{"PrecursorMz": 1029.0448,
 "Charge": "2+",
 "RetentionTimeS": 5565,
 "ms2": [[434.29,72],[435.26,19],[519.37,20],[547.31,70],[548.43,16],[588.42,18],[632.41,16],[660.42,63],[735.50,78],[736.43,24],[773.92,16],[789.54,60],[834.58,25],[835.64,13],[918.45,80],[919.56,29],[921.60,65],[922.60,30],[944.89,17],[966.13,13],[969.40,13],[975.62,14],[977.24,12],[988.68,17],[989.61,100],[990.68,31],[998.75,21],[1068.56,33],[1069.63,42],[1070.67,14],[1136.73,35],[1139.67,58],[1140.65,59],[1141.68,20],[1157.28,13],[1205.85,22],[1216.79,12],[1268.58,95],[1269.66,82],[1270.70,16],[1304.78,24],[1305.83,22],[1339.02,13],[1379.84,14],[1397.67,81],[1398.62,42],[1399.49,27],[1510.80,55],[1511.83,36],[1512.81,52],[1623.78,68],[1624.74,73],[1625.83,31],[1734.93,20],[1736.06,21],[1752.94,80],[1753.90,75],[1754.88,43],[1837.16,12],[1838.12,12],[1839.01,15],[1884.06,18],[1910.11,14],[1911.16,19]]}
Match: (itraq8)-ELLEEAFSVFGQVER
Conf.: 0.99
Other candidates: n/a
Modifications: an iTRAQ 8-plex tag on the N-terminus
Molecular formula: C86[13C]7H145N22[15N]O29
Calculated mass: 2056.0784 Da
Share of listed intensity explained: 67%
Protein: Non-POU domain-containing octamer-binding protein (Nono, Q5FVM4)
Location: 167-181
Precursor neutral mass: 2056.075 Da
Residues the ladder does not order: G11-R15
Ion assignments:
b1: 434.29
b1 isotope: 435.26
a2: 519.37
b2: 547.31
b2 isotope: 548.43
y5: 588.42
a3: 632.41
b3: 660.42
y6: 735.50
y6 isotope: 736.43
b4: 789.54
y7: 834.58
y7 isotope: 835.64
b5: 918.45
b5 isotope: 919.56
y8: 921.60
y8 isotope: 922.60
b6: 989.61
b6 isotope: 990.68
y9: 1068.56
b7: 1136.73
y10: 1139.67
b8-H2O: 1205.85
y11: 1268.58
y11 isotope: 1269.66
b9-H2O: 1304.78
b9-H2O isotope: 1305.83
y12: 1397.67
y12 isotope: 1398.62
y13: 1510.80
y13 isotope: 1511.83
y14: 1623.78
y14 isotope: 1624.74

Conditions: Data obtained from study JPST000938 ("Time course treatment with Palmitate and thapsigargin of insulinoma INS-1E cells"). The material is from Rattus rattus. The sample: material: INS-1E insulinoma cells; strain: INS-1E. Digestion enzyme: trypsin. Acquired on LTQ Orbitrap Velos with CID. Fragments were measured at unit resolution, so match them within 0.5 m/z.